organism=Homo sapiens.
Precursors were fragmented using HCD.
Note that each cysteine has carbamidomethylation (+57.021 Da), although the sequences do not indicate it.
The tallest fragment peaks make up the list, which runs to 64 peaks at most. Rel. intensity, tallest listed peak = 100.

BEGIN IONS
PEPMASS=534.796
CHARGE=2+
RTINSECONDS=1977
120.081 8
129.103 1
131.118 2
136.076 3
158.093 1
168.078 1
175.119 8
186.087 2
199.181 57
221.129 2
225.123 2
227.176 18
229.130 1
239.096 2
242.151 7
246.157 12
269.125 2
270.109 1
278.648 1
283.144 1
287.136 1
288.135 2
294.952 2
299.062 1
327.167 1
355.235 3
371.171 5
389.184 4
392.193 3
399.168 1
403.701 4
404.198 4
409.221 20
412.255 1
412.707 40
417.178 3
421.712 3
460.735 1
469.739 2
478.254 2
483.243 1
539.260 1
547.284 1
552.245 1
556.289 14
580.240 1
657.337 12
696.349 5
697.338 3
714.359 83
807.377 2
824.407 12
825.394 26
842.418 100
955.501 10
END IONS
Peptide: LLQGTFYAR
Confidence: almost certain
Mods: none; Molecular formula: C50H77N13O13; Share of listed intensity explained: 90%; Order taken from the database: none
Matched peaks: 120.081 is immonium F, 136.076 is immonium Y, 158.093 is y1-NH3, 175.119 is y1, 186.087 is QG internal, 199.181 is a2, 227.176 is b2, 229.130 is y2-NH3, 242.151 is LQ internal, 246.157 is y2, 269.125 is QGT-H2O internal, 278.648 is y4(2+), 287.136 is QGT internal, 355.235 is b3, 392.193 is y3-NH3, 409.221 is y3, 412.255 is b4, 412.707 is y7-H2O(2+), 421.712 is y7(2+), 469.739 is y8-NH3(2+), 478.254 is y8(2+), 539.260 is y4-NH3, 556.289 is y4, 657.337 is y5, 696.349 is y6-H2O, 697.338 is y6-NH3, 714.359 is y6, 824.407 is y7-H2O, 825.394 is y7-NH3, 842.418 is y7, 955.501 is y8